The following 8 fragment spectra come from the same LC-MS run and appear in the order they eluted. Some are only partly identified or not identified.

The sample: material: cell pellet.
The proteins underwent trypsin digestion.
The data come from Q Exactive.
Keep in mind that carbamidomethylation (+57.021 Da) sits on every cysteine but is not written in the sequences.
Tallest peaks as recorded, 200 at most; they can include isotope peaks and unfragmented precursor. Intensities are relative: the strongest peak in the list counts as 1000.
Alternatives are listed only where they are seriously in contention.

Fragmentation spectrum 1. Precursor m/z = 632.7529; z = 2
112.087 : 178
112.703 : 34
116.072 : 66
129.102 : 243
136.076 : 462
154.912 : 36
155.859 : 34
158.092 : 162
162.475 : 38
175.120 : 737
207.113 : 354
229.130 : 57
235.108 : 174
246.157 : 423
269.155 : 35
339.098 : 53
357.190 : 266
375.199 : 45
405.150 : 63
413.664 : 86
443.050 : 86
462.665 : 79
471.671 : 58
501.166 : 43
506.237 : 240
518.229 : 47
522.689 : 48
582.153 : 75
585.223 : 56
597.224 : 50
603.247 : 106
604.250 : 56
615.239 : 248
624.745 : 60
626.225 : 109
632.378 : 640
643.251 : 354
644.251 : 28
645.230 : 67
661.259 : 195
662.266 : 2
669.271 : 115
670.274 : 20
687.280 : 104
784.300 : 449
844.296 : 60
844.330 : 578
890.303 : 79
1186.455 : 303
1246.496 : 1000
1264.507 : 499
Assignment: AYADGKDMEAR + a calcium ion in place of two protons (+37.947 Da) (site open) - 90%
Neutral mass: 1263.491 Da
Annotation:
112.087,Imm-R-NH3
136.076,Imm-Y
158.092,y1-NH3
175.120,y1
207.113,a2
229.130,y2-NH3
235.108,b2
246.157,y2
339.098,internal GKD(ca)
357.190,y3-H2O
375.199,y3
413.664,y7-H2O++
471.671,y8-NH3++
501.166,b9-H2O++
506.237,y4
844.330,y7
890.303,b8

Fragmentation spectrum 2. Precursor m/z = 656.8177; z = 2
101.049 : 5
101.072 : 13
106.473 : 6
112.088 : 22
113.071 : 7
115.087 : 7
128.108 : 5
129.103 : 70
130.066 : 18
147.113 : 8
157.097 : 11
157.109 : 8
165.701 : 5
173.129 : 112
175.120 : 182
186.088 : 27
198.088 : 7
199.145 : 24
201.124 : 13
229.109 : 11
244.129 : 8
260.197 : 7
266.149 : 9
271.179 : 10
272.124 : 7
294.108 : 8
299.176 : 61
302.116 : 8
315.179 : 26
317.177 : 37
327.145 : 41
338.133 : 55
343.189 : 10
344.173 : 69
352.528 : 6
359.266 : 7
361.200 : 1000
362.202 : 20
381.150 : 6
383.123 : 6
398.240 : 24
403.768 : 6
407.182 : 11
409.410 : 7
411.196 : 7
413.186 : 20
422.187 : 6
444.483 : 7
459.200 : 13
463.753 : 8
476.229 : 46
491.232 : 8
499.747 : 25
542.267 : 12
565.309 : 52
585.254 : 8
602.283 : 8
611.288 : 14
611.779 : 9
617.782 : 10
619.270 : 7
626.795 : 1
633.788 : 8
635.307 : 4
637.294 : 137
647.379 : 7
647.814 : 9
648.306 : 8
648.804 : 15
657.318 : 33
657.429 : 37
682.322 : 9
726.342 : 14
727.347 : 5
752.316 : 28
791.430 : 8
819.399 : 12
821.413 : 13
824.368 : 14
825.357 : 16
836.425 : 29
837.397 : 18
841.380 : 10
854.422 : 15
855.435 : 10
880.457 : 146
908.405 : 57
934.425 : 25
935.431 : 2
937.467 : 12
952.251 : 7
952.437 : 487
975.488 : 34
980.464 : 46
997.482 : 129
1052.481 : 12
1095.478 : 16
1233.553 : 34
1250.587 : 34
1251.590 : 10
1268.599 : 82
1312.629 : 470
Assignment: TVDGVSQKDWR with a sodium ion in place of a proton (+21.982 Da); the site is not settled - 90%
Neutral mass: 1311.621 Da
Annotation:
101.072,Imm-Q
112.088,Imm-R-NH3
129.103,internal GV-CO
157.097,internal GV
157.109,y1-H2O
173.129,a2
175.120,y1
201.124,b2
244.129,internal KD
294.108,internal VD(na)G
302.116,internal DW
338.133,b3
343.189,y2-H2O
344.173,y2-NH3
361.200,y2
362.202,y2 13C
459.200,y3-NH3
476.229,y3
647.814,parent-H2O++
648.306,parent-NH3++
819.399,y6
837.397,b8
934.425,b9-H2O
935.431,b9-H2O 13C
952.437,b9
975.488,y8
1095.478,y9-NH3
1312.629,parent

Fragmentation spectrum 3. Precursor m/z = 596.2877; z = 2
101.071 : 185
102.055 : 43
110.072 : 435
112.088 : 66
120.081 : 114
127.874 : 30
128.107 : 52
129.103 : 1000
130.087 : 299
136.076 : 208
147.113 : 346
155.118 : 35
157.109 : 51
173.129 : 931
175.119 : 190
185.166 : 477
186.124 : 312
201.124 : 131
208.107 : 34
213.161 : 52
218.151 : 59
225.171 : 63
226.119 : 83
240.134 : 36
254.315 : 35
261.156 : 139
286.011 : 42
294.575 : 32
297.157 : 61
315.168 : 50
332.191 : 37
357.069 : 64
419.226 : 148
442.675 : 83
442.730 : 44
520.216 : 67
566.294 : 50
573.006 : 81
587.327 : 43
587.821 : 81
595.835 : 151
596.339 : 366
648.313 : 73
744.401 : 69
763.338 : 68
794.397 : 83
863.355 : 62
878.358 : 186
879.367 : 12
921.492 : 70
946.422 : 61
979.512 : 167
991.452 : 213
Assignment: SIIDDAHAEAK and a sodium ion in place of a proton (+21.982 Da), position not fixed by the fragments - 90%
From protein: V-type ATP synthase subunit E (atpE, A0A0B7GQ60); Neutral mass: 1190.561 Da
Annotation:
110.072,Imm-H
129.103,y1-H2O
130.087,y1-NH3
147.113,y1
173.129,a2
201.124,b2
218.151,y2
648.313,y6
763.338,y7
878.358,y8
879.367,y8 13C
991.452,y9

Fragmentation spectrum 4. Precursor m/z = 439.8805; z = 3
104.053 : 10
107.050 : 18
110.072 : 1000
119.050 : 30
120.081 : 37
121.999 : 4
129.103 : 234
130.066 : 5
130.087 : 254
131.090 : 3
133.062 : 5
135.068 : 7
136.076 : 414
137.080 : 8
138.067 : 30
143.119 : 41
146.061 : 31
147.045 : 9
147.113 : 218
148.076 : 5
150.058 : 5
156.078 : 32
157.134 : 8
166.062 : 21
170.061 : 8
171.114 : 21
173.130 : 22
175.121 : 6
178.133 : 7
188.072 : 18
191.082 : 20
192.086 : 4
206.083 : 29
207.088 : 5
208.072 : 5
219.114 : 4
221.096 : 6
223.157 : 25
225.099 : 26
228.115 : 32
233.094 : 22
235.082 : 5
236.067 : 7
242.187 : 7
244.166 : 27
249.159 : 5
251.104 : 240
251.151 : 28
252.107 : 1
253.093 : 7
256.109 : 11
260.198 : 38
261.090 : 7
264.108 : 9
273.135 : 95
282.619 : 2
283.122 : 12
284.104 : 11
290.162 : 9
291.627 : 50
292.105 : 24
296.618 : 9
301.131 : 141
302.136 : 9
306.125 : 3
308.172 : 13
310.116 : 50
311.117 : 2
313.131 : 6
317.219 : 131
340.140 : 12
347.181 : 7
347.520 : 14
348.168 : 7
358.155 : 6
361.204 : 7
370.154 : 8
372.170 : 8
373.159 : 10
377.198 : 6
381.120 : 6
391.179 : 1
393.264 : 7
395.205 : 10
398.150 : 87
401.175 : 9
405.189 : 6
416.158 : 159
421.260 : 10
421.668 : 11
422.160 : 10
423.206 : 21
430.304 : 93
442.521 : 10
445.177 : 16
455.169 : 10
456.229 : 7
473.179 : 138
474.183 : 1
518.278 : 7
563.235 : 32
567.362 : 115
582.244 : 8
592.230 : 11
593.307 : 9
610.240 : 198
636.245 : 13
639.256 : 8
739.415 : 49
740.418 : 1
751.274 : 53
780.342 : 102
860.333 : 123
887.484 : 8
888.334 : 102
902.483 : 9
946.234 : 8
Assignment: DYHYGN(deam)HLGLK - 99%
From protein: Flagellar filament outer layer protein FlaA (FUT82_03555, A0A0B7GZY4); Neutral mass: 1316.620 Da
Annotation:
110.072,Imm-H
129.103,y1-H2O
130.087,y1-NH3
131.090,y1-NH3 13C
136.076,Imm-Y
137.080,Imm-Y 13C
143.119,internal LG-CO
147.113,y1
171.114,internal LG
223.157,internal HL-CO
225.099,internal N(deam)H-CO
242.187,y2-H2O
251.104,a2
251.151,internal HL
252.107,a2 13C
253.093,internal N(deam)H
260.198,y2
261.090,b2-H2O
273.135,internal YH-CO
301.131,internal YH
302.136,internal YH 13C
308.172,internal HLG
310.116,internal GN(deam)H
311.117,internal GN(deam)H 13C
317.219,y3
347.181,y9+++
358.155,internal HYG
398.150,b3-H2O
416.158,b3
421.260,internal HLGL
430.304,y4
473.179,internal HYGN(deam)
474.183,internal HYGN(deam) 13C
567.362,y5
636.245,b5
739.415,y7
740.418,y7 13C
751.274,b6
860.333,a7
888.334,b7
902.483,y8

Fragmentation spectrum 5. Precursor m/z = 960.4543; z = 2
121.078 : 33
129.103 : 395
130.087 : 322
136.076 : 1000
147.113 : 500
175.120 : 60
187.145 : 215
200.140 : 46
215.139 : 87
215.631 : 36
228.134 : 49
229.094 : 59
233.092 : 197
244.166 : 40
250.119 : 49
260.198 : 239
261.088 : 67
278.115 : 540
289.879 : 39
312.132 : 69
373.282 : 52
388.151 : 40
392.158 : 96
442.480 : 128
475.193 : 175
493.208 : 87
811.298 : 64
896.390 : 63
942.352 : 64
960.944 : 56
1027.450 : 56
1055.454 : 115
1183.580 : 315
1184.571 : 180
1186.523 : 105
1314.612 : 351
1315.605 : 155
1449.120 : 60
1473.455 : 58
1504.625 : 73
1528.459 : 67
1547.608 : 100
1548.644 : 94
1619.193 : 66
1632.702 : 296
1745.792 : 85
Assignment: YNNTLMGVNMSGENLLK, carrying a sodium ion in place of a proton (+21.982 Da) at an undetermined site - 90%
From protein: 5'-nucleotidase, C-terminal domain protein (Modular protein) (FUT82_02800, A0A0B7GW18); Neutral mass: 1918.894 Da
Annotation:
129.103,y1-H2O
130.087,y1-NH3
136.076,Imm-Y
147.113,y1
187.145,internal TL-CO
200.140,internal NL-CO
215.139,internal TL
228.134,internal NL
229.094,internal NN
250.119,a2
260.198,y2
261.088,b2-NH3
278.115,b2
373.282,y3
392.158,b3
475.193,b4-H2O
493.208,b4
1183.580,y11
1314.612,y12
1315.605,y12 13C

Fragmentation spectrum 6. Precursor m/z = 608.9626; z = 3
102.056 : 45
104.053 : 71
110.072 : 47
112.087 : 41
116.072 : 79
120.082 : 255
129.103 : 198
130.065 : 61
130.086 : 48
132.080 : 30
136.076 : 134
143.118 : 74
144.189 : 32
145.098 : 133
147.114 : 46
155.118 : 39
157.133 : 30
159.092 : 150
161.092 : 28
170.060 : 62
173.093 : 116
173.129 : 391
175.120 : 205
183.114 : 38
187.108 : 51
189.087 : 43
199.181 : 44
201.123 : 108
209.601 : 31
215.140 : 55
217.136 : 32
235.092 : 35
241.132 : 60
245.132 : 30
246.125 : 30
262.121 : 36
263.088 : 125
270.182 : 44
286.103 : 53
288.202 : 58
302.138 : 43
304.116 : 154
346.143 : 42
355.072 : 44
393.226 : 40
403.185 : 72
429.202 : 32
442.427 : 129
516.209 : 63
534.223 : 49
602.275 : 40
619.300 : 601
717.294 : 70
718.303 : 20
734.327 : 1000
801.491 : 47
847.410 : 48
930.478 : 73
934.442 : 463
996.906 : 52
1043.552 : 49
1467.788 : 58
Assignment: TSDVMMLISIN(deam)GNCLR - 99%
From protein: 1-acyl-sn-glycerol-3-phosphate acyltransferase (FUT82_00990, A0A0B7GYV1); Neutral mass: 1823.866 Da
Annotation:
104.053,Imm-M
112.087,Imm-R-NH3
161.092,a2
173.129,internal IS-CO
175.120,y1
183.114,internal IS-H2O
189.087,b2
201.123,internal IS
217.136,internal ML-CO
235.092,internal MM-CO
245.132,internal ML
263.088,internal MM
286.103,b3-H2O
288.202,y2
302.138,internal SDV
304.116,b3
346.143,internal DVM
403.185,b4
516.209,b5-H2O
534.223,b5
602.275,y5-NH3
619.300,y5
717.294,y6-NH3
718.303,y6-NH3 13C
734.327,y6
847.410,y7
934.442,y8

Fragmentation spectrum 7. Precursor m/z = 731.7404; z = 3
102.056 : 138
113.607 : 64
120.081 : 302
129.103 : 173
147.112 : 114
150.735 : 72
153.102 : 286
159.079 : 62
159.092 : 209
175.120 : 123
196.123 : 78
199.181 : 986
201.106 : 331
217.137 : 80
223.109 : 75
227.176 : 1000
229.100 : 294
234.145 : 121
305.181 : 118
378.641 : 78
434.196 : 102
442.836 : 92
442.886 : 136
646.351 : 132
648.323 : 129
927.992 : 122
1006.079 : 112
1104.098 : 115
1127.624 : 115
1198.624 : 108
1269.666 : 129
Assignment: ILIPMINEAAFILQEGIASK with a sodium ion in place of a proton (+21.982 Da); the site is not settled - 40%; else something unlisted - 60%
Neutral mass: 2192.199 Da
Annotation:
102.056,Imm-E
120.081,Imm-F
129.103,y1-H2O
147.112,y1
199.181,a2
201.106,internal PM-CO
227.176,b2
229.100,internal PM
234.145,y2
305.181,y3
1127.624,y10
1198.624,y11
1269.666,y12

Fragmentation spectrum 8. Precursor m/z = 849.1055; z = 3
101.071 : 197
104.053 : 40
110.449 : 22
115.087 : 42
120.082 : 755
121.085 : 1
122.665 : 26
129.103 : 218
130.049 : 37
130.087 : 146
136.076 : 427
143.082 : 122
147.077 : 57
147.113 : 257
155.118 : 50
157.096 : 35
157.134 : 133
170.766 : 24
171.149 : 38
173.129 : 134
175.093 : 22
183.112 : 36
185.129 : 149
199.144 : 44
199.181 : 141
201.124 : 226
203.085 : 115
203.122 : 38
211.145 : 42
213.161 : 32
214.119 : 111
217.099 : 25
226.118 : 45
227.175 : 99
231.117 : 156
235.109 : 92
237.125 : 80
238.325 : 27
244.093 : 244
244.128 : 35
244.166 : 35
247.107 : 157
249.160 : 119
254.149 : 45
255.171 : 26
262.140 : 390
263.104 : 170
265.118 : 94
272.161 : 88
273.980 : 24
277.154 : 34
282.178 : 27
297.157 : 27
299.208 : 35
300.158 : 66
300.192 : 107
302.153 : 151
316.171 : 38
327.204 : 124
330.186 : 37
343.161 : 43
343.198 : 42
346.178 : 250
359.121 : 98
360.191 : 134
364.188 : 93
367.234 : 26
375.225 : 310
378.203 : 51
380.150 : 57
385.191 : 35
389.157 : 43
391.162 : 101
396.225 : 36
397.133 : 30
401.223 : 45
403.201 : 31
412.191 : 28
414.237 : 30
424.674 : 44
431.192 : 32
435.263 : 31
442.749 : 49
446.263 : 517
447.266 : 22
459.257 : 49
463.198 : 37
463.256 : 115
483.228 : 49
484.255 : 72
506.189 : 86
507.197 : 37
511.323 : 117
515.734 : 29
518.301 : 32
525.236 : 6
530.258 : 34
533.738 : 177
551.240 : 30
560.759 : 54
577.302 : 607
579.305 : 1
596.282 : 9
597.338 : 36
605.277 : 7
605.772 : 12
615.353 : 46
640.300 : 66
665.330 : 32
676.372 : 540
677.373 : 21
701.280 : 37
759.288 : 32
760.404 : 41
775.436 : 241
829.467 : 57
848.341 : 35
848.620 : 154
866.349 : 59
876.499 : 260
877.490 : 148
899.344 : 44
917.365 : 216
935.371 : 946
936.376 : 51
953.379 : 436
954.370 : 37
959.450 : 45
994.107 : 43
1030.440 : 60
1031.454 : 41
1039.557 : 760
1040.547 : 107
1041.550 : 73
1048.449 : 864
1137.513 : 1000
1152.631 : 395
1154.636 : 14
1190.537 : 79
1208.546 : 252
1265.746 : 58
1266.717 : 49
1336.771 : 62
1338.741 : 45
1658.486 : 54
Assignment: FDQDSTTASLAAALIYTVVMALDK at M+1 - 99%
From protein: Formimidoylglutamase (hutG, A0AAE6M9M9); Neutral mass: 2544.295 Da (M+1 peak)
Annotation:
101.071,Imm-Q
104.053,Imm-M
115.087,internal AA-CO
120.082,Imm-F
121.085,Imm-F 13C
129.103,y1-H2O
130.087,y1-NH3
136.076,Imm-Y
143.082,internal AA
147.113,y1
157.134,internal LA-CO
171.149,internal VV-CO
173.129,internal SL-CO
183.112,internal SL-H2O
185.129,internal LA
199.144,internal VV
199.181,internal LI-CO
201.124,internal SL
203.085,internal MA
203.122,internal VM-CO
214.119,internal AAA
227.175,internal LI
231.117,internal VM
235.109,a2
237.125,internal YT-CO
244.093,internal DQ
244.128,y2-H2O
247.107,internal YT-H2O
249.160,internal IY-CO
254.149,internal ASL-H2O
262.140,y2
263.104,b2
265.118,internal YT
272.161,internal ASL
277.154,internal IY
300.158,internal ALD
300.192,internal TVV
302.153,internal VMA
316.171,internal MAL
327.204,internal LAAA
330.186,internal VVM
343.198,internal ASLA
346.178,internal YTV-H2O
359.121,internal DQD
360.191,internal IYT-H2O
364.188,internal YTV
375.225,y3
378.203,internal IYT
391.162,b3
401.223,internal VVMA
446.263,y4
447.266,y4 13C
463.256,internal YTVV
506.189,b4
507.197,b4 13C
577.302,y5
676.372,y6
677.373,y6 13C
775.436,y7
866.349,b8
876.499,y8
935.371,b9-H2O
936.376,b9-H2O 13C
953.379,b9
1039.557,y9
1048.449,b10-H2O
1137.513,b11
1152.631,y10
1190.537,b12-H2O
1208.546,b12
1336.771,y12